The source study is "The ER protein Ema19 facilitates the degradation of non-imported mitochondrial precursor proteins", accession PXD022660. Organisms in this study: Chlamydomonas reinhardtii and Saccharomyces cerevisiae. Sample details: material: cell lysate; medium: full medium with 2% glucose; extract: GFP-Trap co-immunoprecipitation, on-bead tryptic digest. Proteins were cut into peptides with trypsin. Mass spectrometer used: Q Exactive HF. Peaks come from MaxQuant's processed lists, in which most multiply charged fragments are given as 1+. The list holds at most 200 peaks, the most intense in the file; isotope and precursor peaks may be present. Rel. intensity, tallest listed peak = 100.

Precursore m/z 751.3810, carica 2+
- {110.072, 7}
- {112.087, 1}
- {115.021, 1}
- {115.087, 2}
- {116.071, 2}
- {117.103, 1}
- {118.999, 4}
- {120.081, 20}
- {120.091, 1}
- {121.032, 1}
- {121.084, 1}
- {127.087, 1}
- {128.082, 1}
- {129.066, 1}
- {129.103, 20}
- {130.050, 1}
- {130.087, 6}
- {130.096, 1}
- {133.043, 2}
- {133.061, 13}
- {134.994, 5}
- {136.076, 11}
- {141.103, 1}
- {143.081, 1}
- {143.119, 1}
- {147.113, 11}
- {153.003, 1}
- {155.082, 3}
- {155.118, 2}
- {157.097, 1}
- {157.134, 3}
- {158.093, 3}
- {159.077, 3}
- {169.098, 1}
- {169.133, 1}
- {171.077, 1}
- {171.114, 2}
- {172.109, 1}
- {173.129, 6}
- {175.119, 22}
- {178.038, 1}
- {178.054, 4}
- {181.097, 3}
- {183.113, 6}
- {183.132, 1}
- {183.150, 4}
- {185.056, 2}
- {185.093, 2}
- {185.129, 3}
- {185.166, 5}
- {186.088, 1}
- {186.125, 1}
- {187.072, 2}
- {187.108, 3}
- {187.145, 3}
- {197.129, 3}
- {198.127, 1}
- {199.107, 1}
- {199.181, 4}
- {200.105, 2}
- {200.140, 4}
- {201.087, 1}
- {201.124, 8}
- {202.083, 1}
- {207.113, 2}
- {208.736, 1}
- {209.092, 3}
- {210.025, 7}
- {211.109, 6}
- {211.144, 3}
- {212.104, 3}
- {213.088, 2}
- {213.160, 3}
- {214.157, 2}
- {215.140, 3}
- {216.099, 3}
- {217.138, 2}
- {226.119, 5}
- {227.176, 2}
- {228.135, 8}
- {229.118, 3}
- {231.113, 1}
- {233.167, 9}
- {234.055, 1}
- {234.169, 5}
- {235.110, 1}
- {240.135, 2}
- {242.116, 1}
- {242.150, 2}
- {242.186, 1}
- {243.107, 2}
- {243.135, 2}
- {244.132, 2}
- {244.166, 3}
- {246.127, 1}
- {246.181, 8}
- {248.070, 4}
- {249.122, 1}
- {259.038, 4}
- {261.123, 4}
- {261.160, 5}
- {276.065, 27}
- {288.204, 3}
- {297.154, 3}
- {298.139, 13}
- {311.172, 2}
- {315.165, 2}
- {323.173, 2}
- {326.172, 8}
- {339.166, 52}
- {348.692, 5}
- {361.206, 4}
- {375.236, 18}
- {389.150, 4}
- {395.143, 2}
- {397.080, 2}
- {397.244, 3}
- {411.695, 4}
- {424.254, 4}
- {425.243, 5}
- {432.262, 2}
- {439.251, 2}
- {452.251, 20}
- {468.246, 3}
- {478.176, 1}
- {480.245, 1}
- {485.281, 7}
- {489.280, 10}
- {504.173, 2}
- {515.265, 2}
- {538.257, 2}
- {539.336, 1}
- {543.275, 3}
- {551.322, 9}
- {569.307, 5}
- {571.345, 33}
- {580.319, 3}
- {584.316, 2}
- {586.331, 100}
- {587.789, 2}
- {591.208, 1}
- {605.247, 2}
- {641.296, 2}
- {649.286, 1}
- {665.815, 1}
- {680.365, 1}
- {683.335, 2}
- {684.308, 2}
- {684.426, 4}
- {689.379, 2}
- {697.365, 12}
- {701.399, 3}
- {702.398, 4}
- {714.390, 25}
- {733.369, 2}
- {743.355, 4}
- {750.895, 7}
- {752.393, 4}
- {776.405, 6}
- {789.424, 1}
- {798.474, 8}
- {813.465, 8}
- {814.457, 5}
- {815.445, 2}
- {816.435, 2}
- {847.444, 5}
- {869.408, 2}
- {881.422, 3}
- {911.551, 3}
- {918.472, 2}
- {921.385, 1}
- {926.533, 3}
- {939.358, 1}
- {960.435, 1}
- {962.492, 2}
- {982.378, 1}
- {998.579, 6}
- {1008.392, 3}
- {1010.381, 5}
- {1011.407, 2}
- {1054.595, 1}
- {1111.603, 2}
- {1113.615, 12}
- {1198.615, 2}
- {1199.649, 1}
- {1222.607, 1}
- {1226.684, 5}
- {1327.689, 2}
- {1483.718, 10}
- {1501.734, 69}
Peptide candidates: {"DC(cam)LDSLNLPIDVK": 0.99}
Elemental formula: C64H108N16O23S | Calculated monoisotopic mass: 1500.7494 Da | Explained intensity: 16% | Cleavages seen: 10 of 12 | Source protein: Intermembrane lipid transfer protein VPS13 (VPS13, Q07878) | Location: 45-57 | Organism: Saccharomyces cerevisiae | Neutral mass: 1500.747 Da | Stretches of unproven order: D1-C2, P9-I10
Labelled peaks:
m/z 147.113: y1
m/z 246.181: y2
m/z 361.206: y3
m/z 571.345: y5
m/z 684.426: y6
m/z 798.474: y7
m/z 911.551: y8
m/z 998.579: y9
m/z 1113.615: y10
m/z 1226.684: y11
m/z 276.065: b2
m/z 389.150: b3
m/z 504.173: b4
m/z 591.208: b5
m/z 129.103: y1-H2O
m/z 130.087: y1-NH3
m/z 248.070: a2
m/z 133.043: immonium C(cam)